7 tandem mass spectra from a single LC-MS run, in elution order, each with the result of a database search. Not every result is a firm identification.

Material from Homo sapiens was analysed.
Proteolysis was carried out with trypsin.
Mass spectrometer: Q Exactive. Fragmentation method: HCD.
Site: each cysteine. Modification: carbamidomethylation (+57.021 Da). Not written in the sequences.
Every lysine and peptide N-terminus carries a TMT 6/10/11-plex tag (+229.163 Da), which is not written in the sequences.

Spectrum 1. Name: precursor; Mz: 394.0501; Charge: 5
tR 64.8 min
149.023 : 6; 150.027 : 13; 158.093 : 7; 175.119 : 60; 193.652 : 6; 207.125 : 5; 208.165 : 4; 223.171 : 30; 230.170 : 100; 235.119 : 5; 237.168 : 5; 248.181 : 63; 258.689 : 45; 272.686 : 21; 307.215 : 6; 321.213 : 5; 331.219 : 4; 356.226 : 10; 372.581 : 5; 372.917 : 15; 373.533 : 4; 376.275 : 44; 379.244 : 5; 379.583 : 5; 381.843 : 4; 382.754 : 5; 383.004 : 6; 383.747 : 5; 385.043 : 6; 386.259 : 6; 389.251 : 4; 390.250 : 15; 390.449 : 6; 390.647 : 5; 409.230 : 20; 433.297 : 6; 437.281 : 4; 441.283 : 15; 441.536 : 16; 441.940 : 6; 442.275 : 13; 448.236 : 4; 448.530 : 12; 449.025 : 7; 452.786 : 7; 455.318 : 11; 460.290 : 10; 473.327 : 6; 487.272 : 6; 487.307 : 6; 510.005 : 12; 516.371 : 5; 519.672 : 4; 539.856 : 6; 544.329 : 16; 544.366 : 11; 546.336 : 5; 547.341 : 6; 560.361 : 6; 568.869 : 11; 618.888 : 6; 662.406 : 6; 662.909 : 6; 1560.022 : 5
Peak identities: none
Top candidate: unassigned

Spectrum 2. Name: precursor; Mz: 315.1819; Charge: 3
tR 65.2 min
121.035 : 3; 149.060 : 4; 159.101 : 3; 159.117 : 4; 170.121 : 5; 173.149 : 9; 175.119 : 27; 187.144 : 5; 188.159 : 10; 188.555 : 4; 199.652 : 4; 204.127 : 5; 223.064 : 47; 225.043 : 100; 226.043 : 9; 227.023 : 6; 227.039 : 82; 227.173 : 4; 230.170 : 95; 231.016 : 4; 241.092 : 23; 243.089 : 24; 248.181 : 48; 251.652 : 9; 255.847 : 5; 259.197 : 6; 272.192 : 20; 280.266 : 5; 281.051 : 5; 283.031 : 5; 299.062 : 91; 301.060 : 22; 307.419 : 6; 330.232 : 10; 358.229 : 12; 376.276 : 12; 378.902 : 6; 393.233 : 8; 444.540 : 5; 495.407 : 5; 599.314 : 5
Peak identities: none
Top candidate: unknown

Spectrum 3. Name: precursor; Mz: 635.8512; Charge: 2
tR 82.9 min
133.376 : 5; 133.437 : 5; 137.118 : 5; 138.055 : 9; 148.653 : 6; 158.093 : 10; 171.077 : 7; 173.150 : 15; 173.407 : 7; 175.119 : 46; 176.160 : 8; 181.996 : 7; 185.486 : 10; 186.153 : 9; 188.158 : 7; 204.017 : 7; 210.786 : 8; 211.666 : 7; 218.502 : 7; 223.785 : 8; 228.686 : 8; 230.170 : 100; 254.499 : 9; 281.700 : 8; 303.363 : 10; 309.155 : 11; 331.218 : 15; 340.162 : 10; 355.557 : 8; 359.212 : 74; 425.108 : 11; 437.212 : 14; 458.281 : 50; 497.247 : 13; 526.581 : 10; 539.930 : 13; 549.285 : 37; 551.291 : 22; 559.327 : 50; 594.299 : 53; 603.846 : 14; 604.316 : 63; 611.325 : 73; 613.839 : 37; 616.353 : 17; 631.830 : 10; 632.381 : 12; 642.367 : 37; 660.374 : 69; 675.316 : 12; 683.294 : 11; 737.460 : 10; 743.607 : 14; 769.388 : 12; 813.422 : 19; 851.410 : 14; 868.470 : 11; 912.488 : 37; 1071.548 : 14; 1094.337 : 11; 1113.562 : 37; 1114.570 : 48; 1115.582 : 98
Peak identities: 230.170 whole tag, 359.212 b_1+, 611.325 y_5+, 660.374 b_4+, 594.299 y_5-NH3+, 458.281 b_2+, 559.327 b_3+, 175.119 y_1+, 642.367 b_4-H2O+, 912.488 y_8+, 813.422 y_7+, 331.218 a_1+, 437.212 int(PPNQ), 497.247 y_4-NH3+, 632.381 a_4+, 309.155 int(PPN), 340.162 int(PNQ), 158.093 y_1-NH3+
Top candidate: EVTTPPNQR - moderate, 65%

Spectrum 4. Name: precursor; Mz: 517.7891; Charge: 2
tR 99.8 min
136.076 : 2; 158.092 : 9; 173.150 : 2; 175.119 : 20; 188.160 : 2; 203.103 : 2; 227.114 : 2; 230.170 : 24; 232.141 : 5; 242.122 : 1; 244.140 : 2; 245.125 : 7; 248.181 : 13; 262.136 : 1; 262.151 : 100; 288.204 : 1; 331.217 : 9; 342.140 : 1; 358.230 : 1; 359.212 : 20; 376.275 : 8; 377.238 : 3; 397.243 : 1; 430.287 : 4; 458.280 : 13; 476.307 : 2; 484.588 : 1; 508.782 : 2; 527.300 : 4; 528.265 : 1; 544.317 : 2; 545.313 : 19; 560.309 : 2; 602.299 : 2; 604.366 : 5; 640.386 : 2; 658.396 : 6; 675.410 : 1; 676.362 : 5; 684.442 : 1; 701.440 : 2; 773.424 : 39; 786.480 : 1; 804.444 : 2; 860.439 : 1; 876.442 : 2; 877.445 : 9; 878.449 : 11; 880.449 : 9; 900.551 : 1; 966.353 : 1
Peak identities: 262.151 y_2+, 773.424 b_5+, 230.170 whole tag, 359.212 b_1+, 175.119 y_1+, 545.313 b_3+, 458.280 b_2+, 331.217 a_1+, 158.092 y_1-NH3+, 245.125 y_2-NH3+, 658.396 b_4+, 676.362 y_6+, 527.300 b_3-H2O+, 430.287 a_2+, 244.140 y_2-H2O+, 640.386 b_4-H2O+, 508.782 p-H2O++
Top candidate: EVSLDSR - high, 90%
Mods: only the fixed ones | Formula: C40[13C]4H76N11[15N]O16 | Mass error: +2.9 ppm

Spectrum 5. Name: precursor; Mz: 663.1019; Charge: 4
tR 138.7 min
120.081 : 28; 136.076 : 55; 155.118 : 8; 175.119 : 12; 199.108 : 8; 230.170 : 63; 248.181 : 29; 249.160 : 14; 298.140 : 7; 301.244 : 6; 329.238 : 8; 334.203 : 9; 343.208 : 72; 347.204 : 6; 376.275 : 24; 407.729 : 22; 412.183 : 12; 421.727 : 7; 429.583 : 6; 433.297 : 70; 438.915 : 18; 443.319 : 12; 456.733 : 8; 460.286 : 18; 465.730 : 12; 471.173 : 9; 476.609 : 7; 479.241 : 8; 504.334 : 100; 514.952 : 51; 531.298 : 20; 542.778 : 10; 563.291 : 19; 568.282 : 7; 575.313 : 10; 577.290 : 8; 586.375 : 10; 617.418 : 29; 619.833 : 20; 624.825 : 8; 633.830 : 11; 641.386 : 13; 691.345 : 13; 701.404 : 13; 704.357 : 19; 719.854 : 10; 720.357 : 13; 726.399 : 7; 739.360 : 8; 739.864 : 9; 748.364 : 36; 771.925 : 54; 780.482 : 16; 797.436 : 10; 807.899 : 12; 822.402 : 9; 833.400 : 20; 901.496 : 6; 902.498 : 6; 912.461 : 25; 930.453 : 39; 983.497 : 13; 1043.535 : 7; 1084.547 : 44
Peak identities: 230.170 whole tag, 930.453 y_8+, 531.298 b_3+, 833.400 y_7+, 704.357 y_6+, 460.286 y_4+, 175.119 y_1+, 465.730 y_8++, 575.313 y_5+, 329.238 b_1+, 1043.535 y_9+, 301.244 a_1+, 347.204 y_3+
Top candidate: VSDM[+15.9949]VEDKLDLPEEDITAR - high, 90%
Mods: oxidation on M4 | Formula: C107[13C]8H191N25[15N]2O41S | Mass error: +6.2 ppm | Source protein: Neurobeachin-like protein 1 (NBEAL1, Q6ZS30)

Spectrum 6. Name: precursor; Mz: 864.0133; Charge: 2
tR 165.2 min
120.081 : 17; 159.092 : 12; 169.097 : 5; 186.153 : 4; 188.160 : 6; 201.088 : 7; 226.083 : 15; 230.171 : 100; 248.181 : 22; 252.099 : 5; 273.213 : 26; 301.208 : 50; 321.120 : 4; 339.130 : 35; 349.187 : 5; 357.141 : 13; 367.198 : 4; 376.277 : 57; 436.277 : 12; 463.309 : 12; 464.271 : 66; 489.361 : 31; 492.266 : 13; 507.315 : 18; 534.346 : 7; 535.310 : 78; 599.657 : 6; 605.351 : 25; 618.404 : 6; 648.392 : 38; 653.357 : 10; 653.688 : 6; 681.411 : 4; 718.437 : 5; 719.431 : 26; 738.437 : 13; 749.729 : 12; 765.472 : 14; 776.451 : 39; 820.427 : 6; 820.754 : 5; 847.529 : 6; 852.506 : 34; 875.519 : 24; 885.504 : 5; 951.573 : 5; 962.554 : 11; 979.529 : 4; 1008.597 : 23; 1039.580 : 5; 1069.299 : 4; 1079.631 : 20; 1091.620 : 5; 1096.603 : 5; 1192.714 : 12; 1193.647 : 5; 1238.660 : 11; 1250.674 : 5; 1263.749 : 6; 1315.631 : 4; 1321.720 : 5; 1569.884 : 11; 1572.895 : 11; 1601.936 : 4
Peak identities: 230.171 whole tag, 535.310 b_3+, 464.271 b_2+, 376.277 y_1+, 301.208 b_1+, 776.451 b_6+, 648.392 b_4+, 852.506 y_5+, 489.361 y_2+, 719.431 b_5+, 273.213 a_1+, 875.519 b_7+, 1008.597 y_7+, 1079.631 y_8+, 507.315 a_3+, 120.081 immonium F, 765.472 y_4+, 436.277 a_2+, 1192.714 y_9+, 1238.660 b_10+, 962.554 b_8+, 1263.749 y_10+, 618.404 y_3+, 847.529 a_7+, 951.573 y_6+, 1091.620 b_9-H2O+
Top candidate: AYALAGVSFEIK - very high, 99%
Mods: only the fixed ones | Formula: C76[13C]8H133N15[15N]2O21 | Mass error: +2.9 ppm

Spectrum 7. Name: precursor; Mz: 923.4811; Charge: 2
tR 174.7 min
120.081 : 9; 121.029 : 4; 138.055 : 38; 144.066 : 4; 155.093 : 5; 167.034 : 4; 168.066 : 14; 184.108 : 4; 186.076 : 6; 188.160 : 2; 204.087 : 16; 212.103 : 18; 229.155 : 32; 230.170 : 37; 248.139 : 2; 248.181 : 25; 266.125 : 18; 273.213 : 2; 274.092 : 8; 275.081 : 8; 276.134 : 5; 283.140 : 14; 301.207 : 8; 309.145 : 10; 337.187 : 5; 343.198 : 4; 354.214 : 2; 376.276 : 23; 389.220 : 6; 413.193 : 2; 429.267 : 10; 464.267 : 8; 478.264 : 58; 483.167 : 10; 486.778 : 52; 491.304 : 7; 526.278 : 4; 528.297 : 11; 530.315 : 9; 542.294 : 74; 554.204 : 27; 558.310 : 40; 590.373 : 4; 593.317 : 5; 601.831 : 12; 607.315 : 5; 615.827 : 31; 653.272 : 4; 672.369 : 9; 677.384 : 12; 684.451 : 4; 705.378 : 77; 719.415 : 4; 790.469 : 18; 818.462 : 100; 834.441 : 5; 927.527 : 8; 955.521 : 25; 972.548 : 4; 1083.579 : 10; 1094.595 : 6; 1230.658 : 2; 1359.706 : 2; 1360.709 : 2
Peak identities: 818.462 b_5+, 705.378 b_4+, 542.294 b_7++, 478.264 b_6++, 558.310 b_3+, 230.170 whole tag, 229.155 y_2+, 615.827 b_8++, 955.521 b_6+, 790.469 a_5+, 212.103 int(NP), 266.125 int(HQ), 677.384 a_4+, 1083.579 b_7+, 429.267 b_2+, 120.081 immonium F, 672.369 b_9++, 530.315 a_3+, 301.207 b_1+, 275.081 int(CN), 927.527 a_6+, 389.220 int(QFL), 607.315 b_8-NH3++, 276.134 int(QF), 184.108 int(NP-CO), 343.198 y_3+, 526.278 int(FIHQ), 413.193 int(HQF), 273.213 a_1+, 1230.658 b_8+, 248.139 int(QF-CO)
Top candidate: AQEFIHQFLCNPL - very high, 99%
Mods: only the fixed ones | Formula: C82[13C]4H129N20[15N]O22S | Mass error: +1.6 ppm | Source protein: Type II inositol 1,4,5-trisphosphate 5-phosphatase (INPP5B, P32019)